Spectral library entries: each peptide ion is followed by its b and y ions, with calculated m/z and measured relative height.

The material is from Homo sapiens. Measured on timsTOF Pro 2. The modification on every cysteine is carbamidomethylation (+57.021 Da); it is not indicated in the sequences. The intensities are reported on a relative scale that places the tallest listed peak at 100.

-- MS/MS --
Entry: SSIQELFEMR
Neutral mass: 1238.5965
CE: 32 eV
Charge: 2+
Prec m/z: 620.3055
# m/z;I(rel);ion
288.155;18;b3
306.159;15;y2
416.214;26;b4
435.202;21;y3
545.257;19;b5
582.270;62;y4
658.341;14;b6
695.354;100;y5
805.409;13;b7
824.397;69;y6
934.452;15;b8
952.456;81;y7
1065.492;13;b9
1065.540;29;y8
1152.572;15;y9

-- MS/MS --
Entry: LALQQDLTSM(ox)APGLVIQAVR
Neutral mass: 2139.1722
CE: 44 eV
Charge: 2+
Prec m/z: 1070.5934
# m/z;I(rel);ion
473.283;36;y4
554.330;50;b5
586.367;100;y5
669.357;40;b6
685.436;83;y6
782.441;39;b7
798.520;22;y7
855.541;48;y8
883.488;9;b8
952.594;43;y9
970.520;34;b9
1023.631;28;y10
1117.556;9;b10
1170.666;54;y11
1188.593;40;b11
1257.698;21;y12
1358.746;9;y13
1586.857;38;y15

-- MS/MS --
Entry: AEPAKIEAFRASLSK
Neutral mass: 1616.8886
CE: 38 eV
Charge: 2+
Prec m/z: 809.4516
# m/z;I(rel);ion
234.145;45;y2
369.177;42;b4
434.261;15;y4
505.298;37;y5
610.356;31;b6
739.398;53;b7
808.468;25;y7
810.436;98;b8
879.505;19;y8
957.504;22;b9
1008.547;100;y9
1113.605;16;b10
1121.631;27;y10
1320.763;16;y12
1384.758;18;b13

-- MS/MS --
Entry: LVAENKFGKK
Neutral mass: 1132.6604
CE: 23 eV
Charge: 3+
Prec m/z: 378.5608
# m/z;I(rel);ion
213.160;77;b2
361.221;71;y6^2+
461.261;100;y8^2+
479.298;35;y4
510.795;68;y9^2+
527.282;45;b5
607.393;28;y5
721.436;27;y6
850.478;42;y7
921.515;23;y8

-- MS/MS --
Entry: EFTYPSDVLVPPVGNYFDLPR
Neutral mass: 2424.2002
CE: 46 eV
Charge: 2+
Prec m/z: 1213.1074
# m/z;I(rel);ion
272.172;94;y2
378.166;24;b3
647.351;94;y5
939.409;81;b8
981.479;41;y8
1052.494;72;b9
1151.562;80;b10
1274.653;100;y11

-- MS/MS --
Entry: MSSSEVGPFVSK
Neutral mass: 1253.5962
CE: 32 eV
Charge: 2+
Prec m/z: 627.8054
# m/z;I(rel);ion
219.080;53;b2
234.145;5;y2
333.213;36;y3
522.186;38;b5
577.334;64;y5
621.255;34;b6
634.356;57;y6
678.276;29;b7
733.424;88;y7
775.329;12;b8
862.467;100;y8
922.398;36;b9
949.499;23;y9
1021.466;31;b10
1036.531;36;y10
1108.498;7;b11
1123.563;5;y11

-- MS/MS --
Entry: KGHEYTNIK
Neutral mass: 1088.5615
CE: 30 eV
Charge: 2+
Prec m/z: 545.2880
# m/z;I(rel);ion
260.197;38;y2
323.183;29;b3
374.240;16;y3
452.225;23;b4
475.287;12;y4
615.289;45;b5
638.351;100;y5
716.336;25;b6
767.393;81;y6
830.379;87;b7
904.452;21;y7
943.463;36;b8
961.474;72;y8

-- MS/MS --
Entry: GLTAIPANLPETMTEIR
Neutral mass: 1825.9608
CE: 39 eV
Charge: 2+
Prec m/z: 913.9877
# m/z;I(rel);ion
272.160;35;b3
343.198;38;b4
456.282;100;b5
518.293;18;y4
553.334;38;b6
738.414;33;b8
750.381;5;y6
851.499;32;b9
879.424;11;y7
976.477;24;y8
1089.561;14;y9
1203.604;21;y10
1371.694;10;y12

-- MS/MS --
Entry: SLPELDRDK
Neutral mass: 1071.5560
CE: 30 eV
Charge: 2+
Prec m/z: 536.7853
# m/z;I(rel);ion
262.140;22;y2
418.241;36;y3
427.219;28;b4
533.268;26;y4
646.352;32;y5
775.394;28;y6
872.447;100;y7
926.458;5;b8